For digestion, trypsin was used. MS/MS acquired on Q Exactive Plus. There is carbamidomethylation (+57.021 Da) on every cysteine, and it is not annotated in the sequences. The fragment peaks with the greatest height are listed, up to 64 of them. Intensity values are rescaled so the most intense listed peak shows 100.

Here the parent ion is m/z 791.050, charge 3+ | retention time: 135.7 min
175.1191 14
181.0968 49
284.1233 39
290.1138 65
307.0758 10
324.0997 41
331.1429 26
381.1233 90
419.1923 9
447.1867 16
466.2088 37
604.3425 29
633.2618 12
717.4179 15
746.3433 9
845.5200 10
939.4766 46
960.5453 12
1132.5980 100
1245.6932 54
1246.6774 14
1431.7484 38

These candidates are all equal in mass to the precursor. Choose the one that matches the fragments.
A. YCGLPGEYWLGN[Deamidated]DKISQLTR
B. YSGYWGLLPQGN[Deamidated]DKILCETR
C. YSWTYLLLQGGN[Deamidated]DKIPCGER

A (YCGLPGEYWLGN[Deamidated]DKISQLTR). The counts of b and y ions that match are 11 for A, 1 for B and 2 for C.

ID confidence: secure, 98%
Explained peaks:
m/z 175.1191: y1 +R
m/z 604.3425: y5
m/z 717.4179: y6 +I
m/z 845.5200: y7 +K
m/z 960.5453: y8 +D
m/z 1132.5980: y10 +GN[Deamidated]
m/z 1245.6932: y11 +L
m/z 1431.7484: y12 +W
m/z 939.4766: y16++
m/z 324.0997: b2 +YC
m/z 381.1233: b3 +G
m/z 284.1233: int(PGE)
m/z 331.1429: int(CGL)
m/z 447.1867: int(PGEY)